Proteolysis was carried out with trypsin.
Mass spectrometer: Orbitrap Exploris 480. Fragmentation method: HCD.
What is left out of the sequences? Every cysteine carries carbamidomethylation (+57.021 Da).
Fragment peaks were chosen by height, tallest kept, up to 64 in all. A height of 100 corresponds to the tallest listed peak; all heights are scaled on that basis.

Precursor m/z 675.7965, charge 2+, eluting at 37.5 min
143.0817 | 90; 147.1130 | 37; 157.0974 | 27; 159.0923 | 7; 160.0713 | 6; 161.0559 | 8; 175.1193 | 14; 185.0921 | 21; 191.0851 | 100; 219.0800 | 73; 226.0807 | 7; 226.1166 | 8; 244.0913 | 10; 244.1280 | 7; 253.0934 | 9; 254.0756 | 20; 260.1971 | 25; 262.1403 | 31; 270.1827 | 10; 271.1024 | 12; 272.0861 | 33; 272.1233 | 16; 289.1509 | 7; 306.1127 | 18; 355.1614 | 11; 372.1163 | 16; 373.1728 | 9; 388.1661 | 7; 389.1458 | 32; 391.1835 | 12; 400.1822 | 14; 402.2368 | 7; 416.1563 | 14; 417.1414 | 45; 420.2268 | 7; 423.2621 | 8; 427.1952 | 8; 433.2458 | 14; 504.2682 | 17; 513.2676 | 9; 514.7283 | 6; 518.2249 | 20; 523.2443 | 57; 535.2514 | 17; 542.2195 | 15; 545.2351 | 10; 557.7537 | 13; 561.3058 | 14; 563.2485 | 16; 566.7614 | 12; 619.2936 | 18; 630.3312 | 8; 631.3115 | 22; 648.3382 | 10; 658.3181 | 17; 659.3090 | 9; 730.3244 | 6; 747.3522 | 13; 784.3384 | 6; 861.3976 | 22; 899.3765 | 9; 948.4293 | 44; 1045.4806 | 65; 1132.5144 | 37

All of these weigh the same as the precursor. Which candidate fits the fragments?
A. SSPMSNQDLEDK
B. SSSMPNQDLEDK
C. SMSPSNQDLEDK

SMSPSNQDLEDK, option C.

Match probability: 99%
Peak labels: y1 (147.1130) | y2 (262.1403) | y3 (391.1835) | y4 (504.2682) | y5 (619.2936) | y6 (747.3522) | y7 (861.3976) | y8 (948.4293) | y9 (1045.4806) | y9^2+ (523.2443) | y10 (1132.5144) | y10^2+ (566.7614) | b2 (219.0800) | b3 (306.1127) | y2-H2O (244.1280) | y3-H2O (373.1728) | y6-NH3 (730.3244) | y9-NH3^2+ (514.7283) | y10-H2O^2+ (557.7537) | a2 (191.0851) | internal SP-CO (157.0974) | internal SP (185.0921) | internal QD (244.0913) | internal SPS (272.1233) | internal PSNQ (427.1952) | internal PSNQD (542.2195)